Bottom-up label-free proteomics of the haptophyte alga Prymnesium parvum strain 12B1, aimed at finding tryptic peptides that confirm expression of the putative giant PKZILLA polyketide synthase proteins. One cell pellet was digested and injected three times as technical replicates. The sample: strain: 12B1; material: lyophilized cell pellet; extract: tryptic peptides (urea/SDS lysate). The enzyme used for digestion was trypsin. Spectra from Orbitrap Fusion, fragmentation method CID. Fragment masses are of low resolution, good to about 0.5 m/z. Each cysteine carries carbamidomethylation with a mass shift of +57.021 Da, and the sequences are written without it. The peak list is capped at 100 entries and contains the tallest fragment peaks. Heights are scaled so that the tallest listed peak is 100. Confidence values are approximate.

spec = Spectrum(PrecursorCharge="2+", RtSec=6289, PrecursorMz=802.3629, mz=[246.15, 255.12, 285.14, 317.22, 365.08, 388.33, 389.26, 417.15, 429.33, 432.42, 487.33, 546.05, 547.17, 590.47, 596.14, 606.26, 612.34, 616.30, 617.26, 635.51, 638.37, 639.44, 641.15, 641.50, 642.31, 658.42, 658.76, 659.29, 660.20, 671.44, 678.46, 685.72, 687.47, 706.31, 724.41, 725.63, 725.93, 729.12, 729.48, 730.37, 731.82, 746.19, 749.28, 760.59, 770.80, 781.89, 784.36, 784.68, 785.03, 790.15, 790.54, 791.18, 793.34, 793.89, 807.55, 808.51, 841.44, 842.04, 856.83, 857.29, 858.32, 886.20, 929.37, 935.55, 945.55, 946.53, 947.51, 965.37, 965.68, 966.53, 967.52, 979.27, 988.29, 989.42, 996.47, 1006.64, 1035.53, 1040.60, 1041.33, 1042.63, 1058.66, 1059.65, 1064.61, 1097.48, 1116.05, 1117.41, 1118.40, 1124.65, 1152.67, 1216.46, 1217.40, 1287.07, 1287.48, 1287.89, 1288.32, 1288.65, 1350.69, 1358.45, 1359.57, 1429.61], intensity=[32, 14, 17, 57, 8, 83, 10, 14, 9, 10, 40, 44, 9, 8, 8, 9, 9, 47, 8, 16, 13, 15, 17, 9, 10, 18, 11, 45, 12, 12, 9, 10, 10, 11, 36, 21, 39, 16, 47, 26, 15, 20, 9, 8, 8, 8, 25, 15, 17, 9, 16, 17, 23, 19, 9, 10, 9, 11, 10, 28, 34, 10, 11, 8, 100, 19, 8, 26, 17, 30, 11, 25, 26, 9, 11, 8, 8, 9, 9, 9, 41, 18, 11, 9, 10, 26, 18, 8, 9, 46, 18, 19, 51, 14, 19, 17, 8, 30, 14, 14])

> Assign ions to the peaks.
317.22 y3, 1287.48 b13, 616.30 y6, 487.33 b5, 724.41 y15(2+), 246.15 y2, 1358.45 b14, 1117.41 y11, 988.29 b10, 784.36 b8-H2O or y8-H2O, 793.34 precursor-H2O(2+), 1118.40 y11 isotope, 1359.57 b14 isotope, 1429.61 b15, 1041.33 b11-H2O, 989.42 b10 isotope, 617.26 y6 isotope

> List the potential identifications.
RSGEGGEEEGALDAAR (prob. 0.95)